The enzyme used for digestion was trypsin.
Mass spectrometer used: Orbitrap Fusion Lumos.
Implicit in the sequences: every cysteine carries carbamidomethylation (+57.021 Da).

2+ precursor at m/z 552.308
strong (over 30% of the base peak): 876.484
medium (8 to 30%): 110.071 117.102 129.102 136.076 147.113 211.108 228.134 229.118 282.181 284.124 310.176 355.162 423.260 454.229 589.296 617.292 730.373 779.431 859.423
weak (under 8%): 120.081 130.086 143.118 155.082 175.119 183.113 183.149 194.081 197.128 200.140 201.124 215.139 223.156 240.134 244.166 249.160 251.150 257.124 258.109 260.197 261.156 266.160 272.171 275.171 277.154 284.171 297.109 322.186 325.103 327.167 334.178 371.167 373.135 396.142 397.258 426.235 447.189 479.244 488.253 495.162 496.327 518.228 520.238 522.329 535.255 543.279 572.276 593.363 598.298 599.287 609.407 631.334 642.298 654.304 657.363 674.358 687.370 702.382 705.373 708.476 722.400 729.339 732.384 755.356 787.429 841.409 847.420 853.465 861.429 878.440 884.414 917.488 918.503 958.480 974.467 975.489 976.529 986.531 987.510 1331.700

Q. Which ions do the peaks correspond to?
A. {"y1-H2O+": 129.10, "y1-NH3+": 130.09, "Y immonium": 136.08, "y1+": 147.11, "a2+": 200.14, "b2-NH3+": 211.11, "b2+": 228.13, "internal-GEA": 258.11, "y2+": 260.20, "internal-PGE": 284.12, "internal-AVY": 334.18, "internal-PGEA": 355.16, "y3+": 423.26, "internal-PGEAV": 454.23, "y4+": 522.33, "y5+": 593.36, "internal-PGEAVY": 617.29, "y7+": 779.43, "y8+": 876.48, "y9-H2O+": 986.53, "y9-NH3+": 987.51}

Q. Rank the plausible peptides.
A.
#1 VQPGEAVYIK [very high]

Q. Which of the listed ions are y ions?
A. y1, y2, y3, y4, y5, y7 and y8.